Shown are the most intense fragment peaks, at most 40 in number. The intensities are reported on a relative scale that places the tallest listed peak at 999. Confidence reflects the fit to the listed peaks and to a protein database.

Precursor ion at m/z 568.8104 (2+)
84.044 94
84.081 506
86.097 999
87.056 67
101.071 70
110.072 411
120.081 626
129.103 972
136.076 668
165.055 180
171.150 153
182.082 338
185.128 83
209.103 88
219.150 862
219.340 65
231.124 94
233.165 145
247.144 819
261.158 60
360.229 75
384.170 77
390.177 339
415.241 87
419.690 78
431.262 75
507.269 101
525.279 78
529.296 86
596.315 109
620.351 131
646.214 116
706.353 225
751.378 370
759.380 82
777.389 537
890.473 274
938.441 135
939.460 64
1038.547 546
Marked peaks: 182.082: y1, 390.177: y3, 706.353: y6, 777.389: y7, 890.473: y8, 247.144: b2, 360.229: b3, 431.262: b4, 759.380: y7-18, 219.150: a2, 185.128: internal IA, 209.103: internal HA, 233.165: internal FI-28, 261.158: internal FI, 84.081: imm K-17, 86.097: imm L/I, 110.072: imm H, 120.081: imm F, 136.076: imm Y
Ranked matches:
  VFIATSKHAY | 0.99
Modified residues: none
Molecular formula: C54H81N13O14
Theoretical neutral mass: 1135.6026 Da
Precursor mass error: +3.2 ppm
Matched intensity: 66%
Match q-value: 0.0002
Protein match: Dermatan-sulfate epimerase (DSE, Q9UL01)
Species: Homo sapiens
Measured neutral mass: 1135.606 Da

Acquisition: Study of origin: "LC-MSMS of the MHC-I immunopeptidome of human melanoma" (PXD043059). Taxonomy: Homo sapiens. Recorded for this sample: extract: MHC class I immunoprecipitated peptides. Sample preparation did not include digestion with a protease. Instrument: orbitrap.